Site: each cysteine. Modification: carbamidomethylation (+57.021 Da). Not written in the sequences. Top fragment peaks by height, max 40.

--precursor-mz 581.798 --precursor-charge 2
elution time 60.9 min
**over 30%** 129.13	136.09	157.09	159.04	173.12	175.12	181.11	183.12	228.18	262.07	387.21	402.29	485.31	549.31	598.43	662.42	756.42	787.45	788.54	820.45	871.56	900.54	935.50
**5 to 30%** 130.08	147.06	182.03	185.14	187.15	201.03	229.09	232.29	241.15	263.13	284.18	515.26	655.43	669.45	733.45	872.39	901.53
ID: GGIDSALM[+15.9949]GLGR - very strong
Molecular formula: C47H83N15O17S | Matched intensity: 28% | Bonds covered: 8 of 11 | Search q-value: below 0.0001 | Neutral mass: 1161.581 Da | Residues the ladder does not order: G1-I3, G9-L10
Annotated peaks: 175.12 is y1 | 232.29 is y2 | 402.29 is y4 | 549.31 is y5 | 662.42 is y6 | 733.45 is y7 | 820.45 is y8 | 935.50 is y9 | 228.18 is b3 | 157.09 is y1-H2O

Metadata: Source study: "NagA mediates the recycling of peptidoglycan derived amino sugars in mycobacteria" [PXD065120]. The origin of the sample is Mycolicibacterium smegmatis. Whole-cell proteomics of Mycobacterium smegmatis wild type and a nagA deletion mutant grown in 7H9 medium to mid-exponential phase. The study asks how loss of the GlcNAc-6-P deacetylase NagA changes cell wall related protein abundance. Sample details: material: whole cells; medium: Middlebrook 7H9; time: mid-exponential phase (OD600 0.8); genotype: wild type. Protease used: trypsin. Mass spectrometer: Orbitrap Fusion. MS2 resolution: low (0.5 m/z tolerance).